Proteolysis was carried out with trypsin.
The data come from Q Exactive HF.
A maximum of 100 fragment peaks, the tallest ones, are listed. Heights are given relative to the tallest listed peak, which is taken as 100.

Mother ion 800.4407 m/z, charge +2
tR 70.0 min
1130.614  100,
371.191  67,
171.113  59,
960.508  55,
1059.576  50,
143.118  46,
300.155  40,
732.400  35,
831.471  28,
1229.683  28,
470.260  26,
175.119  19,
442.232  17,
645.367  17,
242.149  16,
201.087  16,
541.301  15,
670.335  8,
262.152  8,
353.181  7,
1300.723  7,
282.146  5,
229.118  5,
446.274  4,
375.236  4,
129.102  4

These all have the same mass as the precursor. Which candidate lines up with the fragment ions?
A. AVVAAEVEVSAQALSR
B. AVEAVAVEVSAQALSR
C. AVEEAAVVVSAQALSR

B fits best. b and y ions matched in the spectrum: 11 for A, 17 for B and 11 for C.

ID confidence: 0.99
Peak assignments:
175.119: y(1)
262.152: y(2)
375.236: y(3)
446.274: y(4)
645.367: y(6)
732.400: y(7)
831.471: y(8)
960.508: y(9)
1059.576: y(10)
1130.614: y(11)
1229.683: y(12)
1300.723: y(13)
171.113: b(2)
300.155: b(3)
371.191: b(4)
470.260: b(5)
541.301: b(6)
282.146: b(3)-H2O
353.181: b(4)-H2O
143.118: a(2)
201.087: int(EA)
229.118: int(VE)
242.149: int(AVA)